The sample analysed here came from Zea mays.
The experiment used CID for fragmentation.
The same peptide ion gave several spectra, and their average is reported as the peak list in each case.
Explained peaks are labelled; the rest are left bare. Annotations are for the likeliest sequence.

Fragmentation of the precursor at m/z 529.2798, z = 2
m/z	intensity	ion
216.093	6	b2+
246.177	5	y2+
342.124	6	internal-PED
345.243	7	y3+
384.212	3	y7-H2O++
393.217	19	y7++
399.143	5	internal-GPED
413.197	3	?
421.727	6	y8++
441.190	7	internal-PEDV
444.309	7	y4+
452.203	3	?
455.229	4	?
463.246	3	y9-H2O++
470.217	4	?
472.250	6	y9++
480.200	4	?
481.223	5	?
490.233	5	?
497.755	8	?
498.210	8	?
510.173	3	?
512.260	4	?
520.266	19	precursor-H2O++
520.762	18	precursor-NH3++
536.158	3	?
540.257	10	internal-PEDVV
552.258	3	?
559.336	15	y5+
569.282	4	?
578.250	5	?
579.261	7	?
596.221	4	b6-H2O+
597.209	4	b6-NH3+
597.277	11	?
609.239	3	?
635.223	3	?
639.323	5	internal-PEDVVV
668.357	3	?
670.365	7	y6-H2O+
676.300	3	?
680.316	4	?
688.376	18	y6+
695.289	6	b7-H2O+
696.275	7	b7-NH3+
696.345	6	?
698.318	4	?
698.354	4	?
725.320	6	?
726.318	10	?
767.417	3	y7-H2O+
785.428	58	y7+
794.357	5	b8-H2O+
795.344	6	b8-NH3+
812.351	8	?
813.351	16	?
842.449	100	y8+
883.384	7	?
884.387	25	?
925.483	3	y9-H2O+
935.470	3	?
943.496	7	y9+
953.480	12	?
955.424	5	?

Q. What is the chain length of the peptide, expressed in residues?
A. Residue count: 10.

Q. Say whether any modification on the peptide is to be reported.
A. No.

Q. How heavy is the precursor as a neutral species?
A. 1056.545 Da, which is the difference m/z − 1.00728 multiplied by 2.

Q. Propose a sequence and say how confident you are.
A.
  NTGPEDVVVK	0.99